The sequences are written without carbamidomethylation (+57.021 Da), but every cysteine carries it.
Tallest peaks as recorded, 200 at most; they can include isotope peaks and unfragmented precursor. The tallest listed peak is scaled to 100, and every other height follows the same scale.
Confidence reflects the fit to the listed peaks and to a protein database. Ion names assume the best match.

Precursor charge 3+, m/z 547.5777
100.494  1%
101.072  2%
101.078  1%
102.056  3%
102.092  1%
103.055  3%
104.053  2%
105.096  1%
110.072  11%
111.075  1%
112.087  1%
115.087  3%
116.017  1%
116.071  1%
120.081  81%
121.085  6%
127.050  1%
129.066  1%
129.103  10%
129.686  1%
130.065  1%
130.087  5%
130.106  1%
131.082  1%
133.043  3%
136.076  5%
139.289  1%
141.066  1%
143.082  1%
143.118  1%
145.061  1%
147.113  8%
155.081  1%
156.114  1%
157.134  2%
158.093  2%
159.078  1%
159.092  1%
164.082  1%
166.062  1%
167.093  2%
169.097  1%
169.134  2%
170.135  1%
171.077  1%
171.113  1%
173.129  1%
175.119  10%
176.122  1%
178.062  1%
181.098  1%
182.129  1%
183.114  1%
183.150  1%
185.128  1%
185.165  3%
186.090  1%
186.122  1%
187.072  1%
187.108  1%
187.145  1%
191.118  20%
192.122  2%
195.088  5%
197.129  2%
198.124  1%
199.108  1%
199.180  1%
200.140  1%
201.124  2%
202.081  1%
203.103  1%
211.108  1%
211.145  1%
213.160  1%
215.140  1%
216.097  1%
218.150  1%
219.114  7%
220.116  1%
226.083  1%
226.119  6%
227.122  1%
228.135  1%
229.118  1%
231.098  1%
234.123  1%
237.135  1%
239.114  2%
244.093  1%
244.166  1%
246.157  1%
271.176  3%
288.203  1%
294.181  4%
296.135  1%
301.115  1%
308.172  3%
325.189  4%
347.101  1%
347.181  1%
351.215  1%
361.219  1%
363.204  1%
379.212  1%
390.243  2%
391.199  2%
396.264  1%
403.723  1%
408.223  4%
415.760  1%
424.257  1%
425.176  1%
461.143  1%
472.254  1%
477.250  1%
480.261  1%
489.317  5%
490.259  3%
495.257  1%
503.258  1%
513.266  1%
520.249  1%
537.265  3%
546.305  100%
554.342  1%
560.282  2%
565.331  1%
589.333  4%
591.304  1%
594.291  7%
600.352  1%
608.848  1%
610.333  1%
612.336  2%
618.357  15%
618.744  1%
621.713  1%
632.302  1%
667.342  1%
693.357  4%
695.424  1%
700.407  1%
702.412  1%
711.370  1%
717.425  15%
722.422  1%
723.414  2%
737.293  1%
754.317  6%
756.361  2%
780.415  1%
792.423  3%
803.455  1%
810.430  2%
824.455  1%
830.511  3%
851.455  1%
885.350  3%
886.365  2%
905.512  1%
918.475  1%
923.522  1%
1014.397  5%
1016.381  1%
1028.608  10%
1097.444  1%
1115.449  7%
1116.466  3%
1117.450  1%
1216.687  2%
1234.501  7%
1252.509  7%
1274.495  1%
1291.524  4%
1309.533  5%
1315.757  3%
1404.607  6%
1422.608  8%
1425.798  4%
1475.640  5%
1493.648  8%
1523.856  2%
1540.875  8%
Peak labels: 147.113 [y1] | 294.181 [y2] | 408.223 [y3] | 537.265 [y4] | 594.291 [y5] | 754.317 [y6] | 885.350 [y7] | 1014.397 [y8] | 1115.449 [y9] | 1252.509 [y10] | 1309.533 [y11] | 1422.608 [y12] | 1493.648 [y13] | 219.114 [b2] | 756.361 [b7] | 129.103 [y1-H2O] | 130.087 [y1-NH3] | 391.199 [y3-NH3] | 520.249 [y4-NH3] | 737.293 [y6-NH3] | 1097.444 [y9-H2O] | 1234.501 [y10-H2O] | 1291.524 [y11-H2O] | 1404.607 [y12-H2O] | 1475.640 [y13-H2O] | 191.118 [a2] | 143.118 [internal-LG-CO] | 157.134 [internal-AL-CO] | 159.078 [internal-GE-CO] | 167.093 [internal-GH-CO] | 171.113 [internal-LG] | 185.128 [internal-AL] | 187.072 [internal-GE] | 195.088 [internal-GH] | 203.103 [internal-TE-CO] | 216.097 [internal-EN-CO] | 226.083 [internal-EN-H2O] | 231.098 [internal-TE] | 239.114 [internal-HT] | 244.093 [internal-EN] | 296.135 [internal-GHT] | 301.115 [internal-GEN] | 308.172 [internal-LGH] | 347.101 [internal-CGE] | 425.176 [internal-GHTE] | 461.143 [internal-CGEN] | 102.056 [imm(E)] | 104.053 [imm(M)] | 110.072 [imm(H)] | 120.081 [imm(F)] | 133.043 [imm(C(cam))] | 111.075 [imm(H)+i] | 121.085 [imm(F)+i] | 192.122 [a2+i] | 220.116 [b2+i]
Peptide matches:
- FALGHTEMCGENFK [0.99]
Bond coverage: 13 of 13
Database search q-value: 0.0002
Protein: Retrotransposon hot spot (RHS) protein, putative retrotransposon hot spot protein 4 (RHS4), putative (TB927.1.120, Q8IFI8)
Species: Trypanosoma brucei

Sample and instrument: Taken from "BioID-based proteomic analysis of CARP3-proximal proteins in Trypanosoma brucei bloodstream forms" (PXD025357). Taxonomy: Trypanosoma brucei. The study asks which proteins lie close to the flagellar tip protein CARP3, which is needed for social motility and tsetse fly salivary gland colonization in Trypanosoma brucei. Recorded for this sample: material: cells; time: bloodstream form. The proteins had been digested by trypsin. Spectrometer: Q Exactive. Peaks come from MaxQuant's processed lists, in which most multiply charged fragments are given as 1+.